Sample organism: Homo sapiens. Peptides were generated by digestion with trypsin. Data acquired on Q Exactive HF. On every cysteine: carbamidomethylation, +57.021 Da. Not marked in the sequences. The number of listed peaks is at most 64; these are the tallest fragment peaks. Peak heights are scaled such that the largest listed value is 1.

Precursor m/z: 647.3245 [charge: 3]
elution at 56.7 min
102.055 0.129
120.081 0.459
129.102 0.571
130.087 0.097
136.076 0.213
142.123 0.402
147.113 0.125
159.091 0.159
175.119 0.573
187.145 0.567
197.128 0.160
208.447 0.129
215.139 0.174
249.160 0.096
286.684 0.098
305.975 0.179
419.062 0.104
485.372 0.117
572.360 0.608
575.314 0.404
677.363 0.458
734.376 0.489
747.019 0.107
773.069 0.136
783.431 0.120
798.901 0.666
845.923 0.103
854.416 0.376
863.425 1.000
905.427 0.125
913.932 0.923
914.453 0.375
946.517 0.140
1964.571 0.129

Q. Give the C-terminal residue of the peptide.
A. The residue is arginine (R).

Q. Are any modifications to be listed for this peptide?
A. No, there is none to report.

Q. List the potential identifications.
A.
- LTEENGFWYLDQIRR, very high

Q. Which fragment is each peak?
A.
ion	m/z
y1	175.119
y4	572.360
y4 2+	286.684
y8 2+	575.314
y10 2+	677.363
y11 2+	734.376
y12 2+	798.901
y13 2+	863.425
y14 2+	913.932
b2	215.139
y7-NH3	946.517
y13-H2O 2+	854.416
y14-NH3 2+	905.427
b2-H2O	197.128
a2	187.145
immonium E	102.055
immonium F	120.081
immonium Y	136.076
immonium W	159.091

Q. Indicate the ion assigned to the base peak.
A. Assignment for m/z 863.425: y13 2+, i.e. the last 13 residues (EENGFWYLDQIRR), charge 2+.